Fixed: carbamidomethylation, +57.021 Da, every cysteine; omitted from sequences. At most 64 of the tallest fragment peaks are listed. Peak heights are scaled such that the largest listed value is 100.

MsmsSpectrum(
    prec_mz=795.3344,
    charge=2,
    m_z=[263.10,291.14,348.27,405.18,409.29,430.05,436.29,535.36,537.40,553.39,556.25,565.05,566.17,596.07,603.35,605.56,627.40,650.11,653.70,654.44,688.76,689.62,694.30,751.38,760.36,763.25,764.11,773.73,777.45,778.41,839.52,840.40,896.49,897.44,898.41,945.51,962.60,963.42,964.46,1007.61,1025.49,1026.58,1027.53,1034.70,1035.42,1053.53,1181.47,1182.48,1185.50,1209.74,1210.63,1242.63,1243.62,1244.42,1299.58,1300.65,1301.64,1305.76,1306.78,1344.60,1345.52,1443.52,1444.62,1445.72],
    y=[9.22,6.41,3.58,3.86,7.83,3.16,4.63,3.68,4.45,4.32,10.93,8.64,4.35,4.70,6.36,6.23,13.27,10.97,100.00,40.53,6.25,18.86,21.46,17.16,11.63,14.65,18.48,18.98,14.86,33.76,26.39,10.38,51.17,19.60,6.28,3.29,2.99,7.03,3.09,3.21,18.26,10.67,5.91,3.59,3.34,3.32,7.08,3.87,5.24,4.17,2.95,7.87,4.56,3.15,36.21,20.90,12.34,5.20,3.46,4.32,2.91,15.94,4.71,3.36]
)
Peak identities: {"409.29": "y3 +YVK", "556.25": "y4 +M[+15.9949]", "627.40": "y5 +A", "839.52": "y7 +PD", "896.49": "y8 +G", "1025.49": "y9 +E", "1185.50": "y10 +C", "1242.63": "y11 +G", "1299.58": "y12 +G", "291.14": "b2 +[+26.0157]-TY", "348.27": "b3 +G", "405.18": "b4 +G", "694.30": "b6 +CE", "751.38": "b7 +G", "963.42": "b9 +PD", "1181.47": "b11 +AM[+15.9949]", "1344.60": "b12 +Y", "1443.52": "b13 +V", "1007.61": "y9-H2O", "945.51": "b9-H2O", "263.10": "a2", "537.40": "a5", "840.40": "y7 iso1", "897.44": "y8 iso1", "964.46": "b9 iso1", "1026.58": "y9 iso1", "1182.48": "b11 iso1", "1243.62": "y11 iso1", "1300.65": "y12 iso1", "1345.52": "b12 iso1"}
Rank 1: [+26.0157]-TYGGCEGPDAM[+15.9949]YVK
P(correct): 0.85
Other contenders: something unlisted (0.15)
Mass error: +0.3 ppm | Explained intensity: 47% | Bonds covered: 11 of 13 | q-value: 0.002 | Protein: Elongin-C (ELOC, Q15369) | Species: Homo sapiens | Neutral mass: 1588.654 Da | Residues whose order the peaks leave open: T1-Y2, P8-D9

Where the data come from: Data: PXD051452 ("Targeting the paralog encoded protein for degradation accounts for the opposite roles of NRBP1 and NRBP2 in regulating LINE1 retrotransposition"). The biological material was derived from Homo sapiens. Experimental condition: strain: MCF-7; material: cells; extract: immunoprecipitate, in-gel trypsin digest. For digestion, trypsin was used. Fragment tolerance: 0.5 m/z.